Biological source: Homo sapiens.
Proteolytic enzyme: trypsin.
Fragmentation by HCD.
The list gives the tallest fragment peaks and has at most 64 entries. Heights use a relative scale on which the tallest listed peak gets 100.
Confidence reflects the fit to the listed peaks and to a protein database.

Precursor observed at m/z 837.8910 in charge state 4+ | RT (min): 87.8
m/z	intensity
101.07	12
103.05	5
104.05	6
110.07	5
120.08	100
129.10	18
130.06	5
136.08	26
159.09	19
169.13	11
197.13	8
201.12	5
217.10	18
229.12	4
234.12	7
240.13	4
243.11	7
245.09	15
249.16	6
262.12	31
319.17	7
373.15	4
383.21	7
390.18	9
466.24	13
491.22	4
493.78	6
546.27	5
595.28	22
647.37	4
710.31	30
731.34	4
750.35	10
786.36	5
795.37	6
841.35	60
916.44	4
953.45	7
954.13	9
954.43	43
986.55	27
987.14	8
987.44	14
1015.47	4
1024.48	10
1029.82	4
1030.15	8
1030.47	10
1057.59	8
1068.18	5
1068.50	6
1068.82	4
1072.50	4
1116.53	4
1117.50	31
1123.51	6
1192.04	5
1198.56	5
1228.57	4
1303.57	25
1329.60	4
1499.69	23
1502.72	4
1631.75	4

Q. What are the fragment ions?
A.
- y3, 319.17
- y4, 466.24
- y5, 595.28
- y6, 710.31
- y7, 841.35
- y8, 954.43
- y9, 1117.50
- y10, 1303.57
- y12, 1499.69
- y12(2+), 750.35
- y19(2+), 1123.51
- y20(2+), 1192.04
- y24(3+), 953.45
- y25(3+), 987.14
- b2, 262.12
- b3, 390.18
- b4, 491.22
- b13(2+), 731.34
- b19(2+), 1116.53
- b2-NH3, 245.09
- b3-NH3, 373.15
- a2, 234.12
- PV-CO internal, 169.13
- PV internal, 197.13
- NQ internal, 243.11
- PVW internal, 383.21
- PVWY internal, 546.27
- imm Q, 101.07
- imm M, 104.05
- imm H, 110.07
- imm F, 120.08
- imm Y, 136.08
- imm W, 159.09

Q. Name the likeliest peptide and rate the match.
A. FNQTYQLAHGTAEEKMPVWYIMDEFGSR
Certainty: confident, 99%
Lower-ranked matches: none

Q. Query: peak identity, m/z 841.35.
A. You are looking at y7 at m/z 841.35, which corresponds to the last 7 residues (MDEFGSR), charge 1+.